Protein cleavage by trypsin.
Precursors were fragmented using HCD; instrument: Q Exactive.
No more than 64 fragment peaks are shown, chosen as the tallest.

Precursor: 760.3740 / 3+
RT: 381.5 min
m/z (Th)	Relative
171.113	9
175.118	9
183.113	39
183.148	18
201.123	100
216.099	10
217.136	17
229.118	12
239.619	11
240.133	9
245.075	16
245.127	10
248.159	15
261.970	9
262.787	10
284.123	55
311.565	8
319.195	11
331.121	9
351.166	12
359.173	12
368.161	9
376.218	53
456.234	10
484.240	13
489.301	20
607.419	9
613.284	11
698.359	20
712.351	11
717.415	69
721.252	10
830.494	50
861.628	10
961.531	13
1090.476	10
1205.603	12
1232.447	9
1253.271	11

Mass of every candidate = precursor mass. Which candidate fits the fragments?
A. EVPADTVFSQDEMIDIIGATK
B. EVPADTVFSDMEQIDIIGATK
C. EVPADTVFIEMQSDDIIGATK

EVPADTVFSQDEMIDIIGATK (A). Series b and y, matched ions: 11 for A, 9 for B and 8 for C.

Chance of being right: 0.99
Matched peaks: a2 (201.12), y7 (717.42), PAD internal (284.12), y4 (376.22), y8 (830.49), y5 (489.30), DE internal (245.08), y2 (248.16), PADTV internal (484.24), y9 (961.53), b2 (229.12), y11 (1205.60), y3 (319.20), b7 (712.35), b6 (613.28), SQ internal (216.10), SQD internal (331.12), IG internal (171.11)